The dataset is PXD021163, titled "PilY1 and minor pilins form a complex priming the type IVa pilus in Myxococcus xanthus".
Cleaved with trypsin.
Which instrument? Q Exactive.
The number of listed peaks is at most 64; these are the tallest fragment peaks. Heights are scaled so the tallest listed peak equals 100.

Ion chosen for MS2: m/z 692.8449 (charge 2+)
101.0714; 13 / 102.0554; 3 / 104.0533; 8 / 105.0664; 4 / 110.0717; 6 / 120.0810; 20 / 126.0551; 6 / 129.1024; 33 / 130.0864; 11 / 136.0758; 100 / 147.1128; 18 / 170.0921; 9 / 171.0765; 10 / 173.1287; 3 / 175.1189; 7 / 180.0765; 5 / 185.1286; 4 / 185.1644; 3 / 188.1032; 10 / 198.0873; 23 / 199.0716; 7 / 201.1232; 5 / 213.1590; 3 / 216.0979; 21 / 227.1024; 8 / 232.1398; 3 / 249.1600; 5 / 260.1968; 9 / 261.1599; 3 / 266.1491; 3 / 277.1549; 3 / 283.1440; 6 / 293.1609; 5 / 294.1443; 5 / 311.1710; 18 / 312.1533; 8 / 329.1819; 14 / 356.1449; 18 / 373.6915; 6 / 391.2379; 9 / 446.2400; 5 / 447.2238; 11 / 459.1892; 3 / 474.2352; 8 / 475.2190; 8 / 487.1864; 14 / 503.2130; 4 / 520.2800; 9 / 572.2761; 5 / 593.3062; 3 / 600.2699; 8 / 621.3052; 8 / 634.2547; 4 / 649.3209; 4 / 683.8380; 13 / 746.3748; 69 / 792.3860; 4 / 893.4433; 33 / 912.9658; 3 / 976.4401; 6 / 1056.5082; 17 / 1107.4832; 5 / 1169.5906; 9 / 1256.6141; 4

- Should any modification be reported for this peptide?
  No modification to report.

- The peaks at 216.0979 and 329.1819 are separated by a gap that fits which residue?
  The spacing comes out at 113.0840. That corresponds to leucine or isoleucine (L/I), residue mass 113.0841.

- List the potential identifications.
  QSLYFPEEMLK
Conf.: 99%
Alternative assignments: none found

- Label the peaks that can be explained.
  136.0758 Imm-Y; 746.3748 y6; 893.4433 y7; 129.1024 y1-H2O; 198.0873 b2-H2O; 216.0979 b2; 120.0810 Imm-F; 356.1449 internal PEE; 311.1710 b3-H2O; 147.1128 y1; 1056.5082 y8; 329.1819 b3; 487.1864 internal PEEM; 101.0714 a1; 683.8380 precursor-H2O++; 447.2238 y7++; 130.0864 y1-NH3; 188.1032 a2; 391.2379 y3; 520.2800 y4; 1169.5906 y9; 260.1968 y2; 474.2352 b4-H2O; 227.1024 internal PE; 600.2699 internal PEEML; 312.1533 b3-NH3; 104.0533 Imm-M; 475.2190 b4-NH3; 621.3052 b5-H2O; 199.0716 b2-NH3; 976.4401 b8-H2O; 373.6915 y6++; 201.1232 internal SL; 249.1600 internal LY-CO; 1107.4832 b9-H2O; 649.3209 y5; 503.2130 internal FPEE; 1256.6141 y10; 173.1287 internal SL-CO; 102.0554 Imm-E; 277.1549 internal LY

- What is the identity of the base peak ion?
  For m/z 136.0758, the assignment is Imm-Y: the immonium ion of tyrosine.